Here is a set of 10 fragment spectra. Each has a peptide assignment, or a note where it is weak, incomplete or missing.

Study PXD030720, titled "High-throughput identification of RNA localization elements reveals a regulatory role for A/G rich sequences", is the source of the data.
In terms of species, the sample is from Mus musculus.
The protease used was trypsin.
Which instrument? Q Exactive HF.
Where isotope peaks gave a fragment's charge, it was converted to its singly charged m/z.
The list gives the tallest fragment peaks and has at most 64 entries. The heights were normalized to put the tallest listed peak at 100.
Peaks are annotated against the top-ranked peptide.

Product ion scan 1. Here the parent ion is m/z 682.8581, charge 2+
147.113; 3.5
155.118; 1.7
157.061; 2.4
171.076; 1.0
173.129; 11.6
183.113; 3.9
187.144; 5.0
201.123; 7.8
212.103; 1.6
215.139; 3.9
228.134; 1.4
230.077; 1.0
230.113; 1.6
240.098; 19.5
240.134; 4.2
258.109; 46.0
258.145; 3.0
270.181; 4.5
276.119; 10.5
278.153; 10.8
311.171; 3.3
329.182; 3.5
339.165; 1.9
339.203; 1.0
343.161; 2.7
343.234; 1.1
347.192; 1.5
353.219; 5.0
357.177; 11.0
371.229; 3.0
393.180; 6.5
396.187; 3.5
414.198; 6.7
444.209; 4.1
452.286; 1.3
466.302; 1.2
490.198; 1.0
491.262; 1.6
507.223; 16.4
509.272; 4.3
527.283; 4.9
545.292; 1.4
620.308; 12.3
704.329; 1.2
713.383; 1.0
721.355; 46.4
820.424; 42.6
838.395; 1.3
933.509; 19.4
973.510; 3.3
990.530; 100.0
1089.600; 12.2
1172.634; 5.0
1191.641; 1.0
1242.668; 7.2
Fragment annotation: y1 = 147.113, b2-H2O = 157.061, TV-CO internal = 173.129, TV-H2O internal = 183.113, TL-CO internal = 187.144, TV internal = 201.123, TL internal = 215.139, LN internal = 228.134, ND internal = 230.077, TVG-H2O internal = 240.134, b3-H2O = 258.109, TVG internal = 258.145, VGL internal = 270.181, b3 = 276.119, y2 = 278.153, TLN-H2O internal = 311.171, TLN internal = 329.182, LND internal = 343.161, b4-H2O = 357.177, TVGL internal = 371.229, y3 = 393.180, b5-H2O = 414.198, TLND internal = 444.209, y4-NH3 = 490.198, y4 = 507.223, b6-H2O = 527.283, b6 = 545.292, y5 = 620.308, y6-NH3 = 704.329, y6 = 721.355, y7 = 820.424, y8 = 933.509, y9-NH3 = 973.510, y9 = 990.530, y10 = 1089.600, y11-H2O = 1172.634
Hits:
1. SSTVGLVTLNDMK	0.99
Backbone bonds with an ion: 10 of 12
Precursor neutral mass: 1363.702 Da
Order taken from the database: S1-T3

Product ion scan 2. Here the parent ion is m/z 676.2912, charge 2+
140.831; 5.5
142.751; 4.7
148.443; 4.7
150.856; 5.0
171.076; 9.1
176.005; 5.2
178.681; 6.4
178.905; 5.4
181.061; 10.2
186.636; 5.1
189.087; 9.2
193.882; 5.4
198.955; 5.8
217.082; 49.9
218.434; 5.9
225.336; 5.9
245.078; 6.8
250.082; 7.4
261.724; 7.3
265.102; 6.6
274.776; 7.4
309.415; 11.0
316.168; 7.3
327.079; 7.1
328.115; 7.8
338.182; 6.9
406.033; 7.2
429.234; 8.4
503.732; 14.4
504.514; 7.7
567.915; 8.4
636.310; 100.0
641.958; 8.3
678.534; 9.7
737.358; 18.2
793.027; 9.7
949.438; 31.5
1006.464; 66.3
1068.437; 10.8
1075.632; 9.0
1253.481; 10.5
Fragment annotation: a2 = 189.087, b2 = 217.082, DE internal = 245.078, b3-H2O = 328.115, y9^2 = 503.732, y5 = 636.310, y6 = 737.358, y8 = 949.438, y9 = 1006.464
Hits:
1. TDEGPDTPSYNR	0.90
Backbone bonds with an ion: 5 of 11
Taxon: Mus musculus
Precursor neutral mass: 1350.568 Da
Order taken from the database: T1-D2, P5-D6, P8-R12

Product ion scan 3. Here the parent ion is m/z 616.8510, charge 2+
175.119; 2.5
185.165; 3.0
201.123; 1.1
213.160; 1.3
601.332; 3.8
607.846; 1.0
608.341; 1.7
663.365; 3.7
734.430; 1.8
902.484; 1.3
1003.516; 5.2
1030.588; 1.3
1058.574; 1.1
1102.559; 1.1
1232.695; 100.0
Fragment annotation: y1 = 175.119, a2 = 185.165, b2 = 213.160, parent-H2O^2 = 607.846, parent-NH3^2 = 608.341, y5 = 663.365, y8-NH3 = 1003.516, a9 = 1030.588, b9 = 1058.574, parent = 1232.695
Hits:
1. VLSNRPIMFR	0.90
Backbone bonds with an ion: 3 of 9
Taxon: Mus musculus
Precursor neutral mass: 1231.687 Da
Order taken from the database: V1-L2, S3-R5, P6-F9

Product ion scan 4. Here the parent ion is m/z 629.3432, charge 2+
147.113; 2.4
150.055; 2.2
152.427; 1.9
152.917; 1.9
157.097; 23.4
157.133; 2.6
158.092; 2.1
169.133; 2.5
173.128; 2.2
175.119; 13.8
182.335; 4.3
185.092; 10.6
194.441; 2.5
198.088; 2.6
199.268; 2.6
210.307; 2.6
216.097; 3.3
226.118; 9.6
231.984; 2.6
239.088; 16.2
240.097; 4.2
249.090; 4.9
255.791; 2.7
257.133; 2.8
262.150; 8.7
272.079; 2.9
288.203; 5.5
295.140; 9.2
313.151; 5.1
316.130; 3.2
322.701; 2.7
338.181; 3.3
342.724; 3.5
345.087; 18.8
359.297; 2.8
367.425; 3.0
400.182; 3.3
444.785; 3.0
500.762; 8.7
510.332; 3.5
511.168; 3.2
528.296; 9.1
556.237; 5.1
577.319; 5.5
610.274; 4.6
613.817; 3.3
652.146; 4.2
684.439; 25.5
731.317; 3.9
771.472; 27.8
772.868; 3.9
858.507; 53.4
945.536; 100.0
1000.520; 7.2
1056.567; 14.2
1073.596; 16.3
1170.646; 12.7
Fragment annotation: a2 = 157.097, y1-NH3 = 158.092, y1 = 175.119, b2 = 185.092, QS-H2O internal = 198.088, QS internal = 216.097, PQ internal = 226.118, y2 = 262.150, b3-H2O = 295.140, b3 = 313.151, y6^2 = 342.724, b4 = 400.182, PVLLS internal = 510.332, y10-H2O^2 = 528.296, b6-H2O = 556.237, y11-NH3^2 = 577.319, y6 = 684.439, y7 = 771.472, y8 = 858.507, y9 = 945.536, y10-NH3 = 1056.567, y10 = 1073.596, y11 = 1170.646
Hits:
1. SPQSSSPVLLSR	0.99
Backbone bonds with an ion: 8 of 11
Taxon: Mus musculus
Precursor neutral mass: 1256.672 Da
Order taken from the database: P7-L10

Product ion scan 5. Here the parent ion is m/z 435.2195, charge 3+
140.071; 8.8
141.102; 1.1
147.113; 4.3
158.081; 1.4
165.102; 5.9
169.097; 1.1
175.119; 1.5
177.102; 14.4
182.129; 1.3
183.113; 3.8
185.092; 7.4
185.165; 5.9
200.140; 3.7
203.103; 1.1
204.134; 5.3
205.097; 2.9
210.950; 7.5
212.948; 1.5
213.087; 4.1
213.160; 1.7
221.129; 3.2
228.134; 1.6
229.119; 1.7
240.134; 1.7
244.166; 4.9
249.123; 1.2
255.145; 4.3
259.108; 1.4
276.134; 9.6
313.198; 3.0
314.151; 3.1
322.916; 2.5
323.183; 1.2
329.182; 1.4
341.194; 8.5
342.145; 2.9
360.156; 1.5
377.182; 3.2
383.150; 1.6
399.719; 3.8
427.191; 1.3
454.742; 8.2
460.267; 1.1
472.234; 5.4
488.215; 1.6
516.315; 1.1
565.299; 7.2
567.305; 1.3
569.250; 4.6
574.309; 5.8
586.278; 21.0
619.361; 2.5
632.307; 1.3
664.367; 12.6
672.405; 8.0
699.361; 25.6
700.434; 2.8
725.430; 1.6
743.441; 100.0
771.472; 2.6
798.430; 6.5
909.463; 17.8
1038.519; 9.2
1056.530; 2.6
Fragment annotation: y1 = 147.113, a2 = 203.103, y2 = 204.134, b2-H2O = 213.087, y3-H2O = 323.183, y3 = 341.194, b3-H2O = 360.156, TFQ internal = 377.182, NMH internal = 383.150, y7^2 = 399.719, y4 = 472.234, b4-H2O = 488.215, y5-NH3 = 569.250, y5 = 586.278, y6 = 699.361, y7 = 798.430, y8-NH3 = 909.463, y9-NH3 = 1056.530
Hits:
1. ETFQVLNMHGK	0.99
Backbone bonds with an ion: 7 of 10
Taxon: Mus musculus
Precursor neutral mass: 1302.637 Da
Order taken from the database: E1-Q4

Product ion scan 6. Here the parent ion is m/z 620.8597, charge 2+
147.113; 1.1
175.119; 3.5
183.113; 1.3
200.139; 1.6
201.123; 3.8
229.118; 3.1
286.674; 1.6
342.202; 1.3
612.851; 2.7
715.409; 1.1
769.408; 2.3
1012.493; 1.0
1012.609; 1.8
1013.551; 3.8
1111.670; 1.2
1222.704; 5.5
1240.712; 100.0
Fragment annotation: y1 = 175.119, a2 = 201.123, b2 = 229.118, b3 = 342.202, y6-NH3 = 769.408, y8 = 1012.609, y9 = 1111.670, parent = 1240.712
Hits:
1. EVLINNINRR	0.90
Backbone bonds with an ion: 4 of 9
Taxon: Mus musculus
Precursor neutral mass: 1239.705 Da
Order taken from the database: I4-R9

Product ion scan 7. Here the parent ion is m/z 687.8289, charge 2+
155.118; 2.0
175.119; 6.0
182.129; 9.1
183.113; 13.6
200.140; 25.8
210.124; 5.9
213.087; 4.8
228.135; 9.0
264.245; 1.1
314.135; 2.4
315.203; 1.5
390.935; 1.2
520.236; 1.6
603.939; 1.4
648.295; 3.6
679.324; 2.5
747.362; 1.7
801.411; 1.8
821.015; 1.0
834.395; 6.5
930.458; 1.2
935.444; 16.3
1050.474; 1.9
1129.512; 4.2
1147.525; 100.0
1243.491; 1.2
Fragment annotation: y1 = 175.119, a2 = 200.140, b2-H2O = 210.124, PD internal = 213.087, b2 = 228.135, PDT internal = 314.135, y4 = 520.236, y5 = 648.295, y6 = 747.362, y7 = 834.395, y8 = 935.444, y9 = 1050.474, y10-H2O = 1129.512, y10 = 1147.525
Hits:
1. QVPDTSVQETDR	0.99
Backbone bonds with an ion: 8 of 11
Taxon: Mus musculus
Precursor neutral mass: 1373.643 Da
Order taken from the database: Q1-V2, E9-D11

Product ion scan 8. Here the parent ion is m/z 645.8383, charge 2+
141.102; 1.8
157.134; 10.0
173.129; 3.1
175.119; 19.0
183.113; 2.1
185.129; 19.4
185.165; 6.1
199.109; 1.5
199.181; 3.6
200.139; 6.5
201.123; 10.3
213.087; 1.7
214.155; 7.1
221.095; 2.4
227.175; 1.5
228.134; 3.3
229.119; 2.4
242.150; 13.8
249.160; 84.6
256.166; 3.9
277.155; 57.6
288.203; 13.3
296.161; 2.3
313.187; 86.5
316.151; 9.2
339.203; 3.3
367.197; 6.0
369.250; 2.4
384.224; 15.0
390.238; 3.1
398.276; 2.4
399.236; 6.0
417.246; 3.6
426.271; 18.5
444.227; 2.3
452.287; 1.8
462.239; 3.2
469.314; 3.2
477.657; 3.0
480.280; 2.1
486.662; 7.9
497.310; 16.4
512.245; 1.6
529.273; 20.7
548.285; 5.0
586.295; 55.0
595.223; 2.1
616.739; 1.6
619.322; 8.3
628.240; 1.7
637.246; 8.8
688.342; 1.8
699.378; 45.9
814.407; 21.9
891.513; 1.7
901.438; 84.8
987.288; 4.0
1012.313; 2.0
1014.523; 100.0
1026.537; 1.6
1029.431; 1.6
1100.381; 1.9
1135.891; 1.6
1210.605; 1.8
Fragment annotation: LS-CO internal = 173.129, y1 = 175.119, LS-H2O internal = 183.113, LL-CO internal = 199.181, LS internal = 201.123, LL internal = 227.175, DL internal = 229.119, a2 = 249.160, b2 = 277.155, LSD internal = 316.151, b3 = 390.238, y4-NH3 = 512.245, y4 = 529.273, y5 = 586.295, y6 = 699.378, y7 = 814.407, y8 = 901.438, y9 = 1014.523
Hits:
1. YLLSDLGPQER	0.99
Backbone bonds with an ion: 7 of 10
Taxon: Mus musculus
Precursor neutral mass: 1289.662 Da
Order taken from the database: Y1-L2, P8-E10

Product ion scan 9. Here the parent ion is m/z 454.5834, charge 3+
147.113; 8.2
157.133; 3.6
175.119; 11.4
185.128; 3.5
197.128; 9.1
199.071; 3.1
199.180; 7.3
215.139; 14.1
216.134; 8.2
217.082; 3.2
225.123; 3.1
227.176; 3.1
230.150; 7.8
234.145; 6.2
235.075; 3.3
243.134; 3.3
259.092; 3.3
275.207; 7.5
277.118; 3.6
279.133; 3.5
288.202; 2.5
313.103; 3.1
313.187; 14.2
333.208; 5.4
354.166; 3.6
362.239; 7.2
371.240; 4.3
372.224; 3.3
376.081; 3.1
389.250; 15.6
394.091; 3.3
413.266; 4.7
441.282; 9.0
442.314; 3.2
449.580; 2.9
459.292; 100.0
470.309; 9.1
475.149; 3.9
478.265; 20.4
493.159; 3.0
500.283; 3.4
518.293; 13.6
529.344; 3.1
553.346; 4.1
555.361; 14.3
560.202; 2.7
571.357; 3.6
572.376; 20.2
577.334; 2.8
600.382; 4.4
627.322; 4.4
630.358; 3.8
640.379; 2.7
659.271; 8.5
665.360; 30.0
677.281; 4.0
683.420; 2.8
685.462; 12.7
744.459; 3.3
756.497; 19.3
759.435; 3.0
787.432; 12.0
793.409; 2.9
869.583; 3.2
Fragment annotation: y1 = 147.113, y4^2 = 230.150, y2 = 275.207, PSK internal = 313.187, y3 = 362.239, y4-H2O = 441.282, y4 = 459.292
Hits:
1. APRM(+15.99)GLFNPSKK	0.90
Backbone bonds with an ion: 4 of 11
Taxon: Mus musculus
Precursor neutral mass: 1360.728 Da
Order taken from the database: A1-N8

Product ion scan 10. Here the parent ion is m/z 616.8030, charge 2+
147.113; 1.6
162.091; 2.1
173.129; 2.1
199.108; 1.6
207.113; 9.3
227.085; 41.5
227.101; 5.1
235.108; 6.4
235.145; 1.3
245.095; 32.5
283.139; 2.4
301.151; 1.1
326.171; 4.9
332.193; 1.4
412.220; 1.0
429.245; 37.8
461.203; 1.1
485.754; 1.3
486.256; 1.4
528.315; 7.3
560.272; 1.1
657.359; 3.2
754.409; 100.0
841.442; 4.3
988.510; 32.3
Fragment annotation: b2-H2O = 227.085, b2 = 245.095, y8-H2O^2 = 485.754, y8-H2O^2 isotope = 486.256, y8 = 988.510
Hits:
1. (+42.01)-MARAM(+15.99)GPERR	0.60
Precursor neutral mass: 1231.591 Da